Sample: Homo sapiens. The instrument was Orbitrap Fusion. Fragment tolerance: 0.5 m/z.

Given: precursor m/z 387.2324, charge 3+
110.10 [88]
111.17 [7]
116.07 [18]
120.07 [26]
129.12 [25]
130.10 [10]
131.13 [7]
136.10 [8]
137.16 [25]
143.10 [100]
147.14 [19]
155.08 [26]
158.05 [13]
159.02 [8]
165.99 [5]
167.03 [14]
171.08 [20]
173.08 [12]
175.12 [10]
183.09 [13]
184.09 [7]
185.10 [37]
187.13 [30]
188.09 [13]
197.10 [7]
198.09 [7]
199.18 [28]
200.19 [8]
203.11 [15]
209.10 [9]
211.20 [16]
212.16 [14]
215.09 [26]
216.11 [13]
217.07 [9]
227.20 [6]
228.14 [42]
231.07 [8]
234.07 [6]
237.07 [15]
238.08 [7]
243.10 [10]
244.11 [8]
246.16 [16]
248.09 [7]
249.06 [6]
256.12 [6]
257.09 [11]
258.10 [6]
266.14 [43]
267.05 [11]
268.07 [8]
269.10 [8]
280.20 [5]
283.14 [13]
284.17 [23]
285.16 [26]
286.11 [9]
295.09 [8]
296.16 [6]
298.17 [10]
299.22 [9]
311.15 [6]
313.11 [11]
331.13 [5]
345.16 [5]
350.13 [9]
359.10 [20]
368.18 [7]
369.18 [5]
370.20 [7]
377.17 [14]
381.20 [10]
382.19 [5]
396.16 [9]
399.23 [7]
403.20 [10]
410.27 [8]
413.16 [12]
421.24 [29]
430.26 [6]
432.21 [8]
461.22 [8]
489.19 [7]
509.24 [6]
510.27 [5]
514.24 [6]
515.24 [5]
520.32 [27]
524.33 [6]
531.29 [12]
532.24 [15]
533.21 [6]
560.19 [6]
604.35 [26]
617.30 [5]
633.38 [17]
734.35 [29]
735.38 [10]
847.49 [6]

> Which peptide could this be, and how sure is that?
PNTLTLVHVR[Label:13C(6)15N(4)] (99%)

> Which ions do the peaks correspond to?
110.10 is H immonium; 185.10 is y1; 266.14 is y2-H2O; 284.17 is y2; 285.16 is a3; 295.09 is b3-H2O; 313.11 is b3; 370.20 is b7^2; 403.20 is y3-H2O; 421.24 is y3; 509.24 is b5-H2O; 520.32 is y4; 633.38 is y5; 734.35 is y6; 735.38 is y6 13C; 847.49 is y7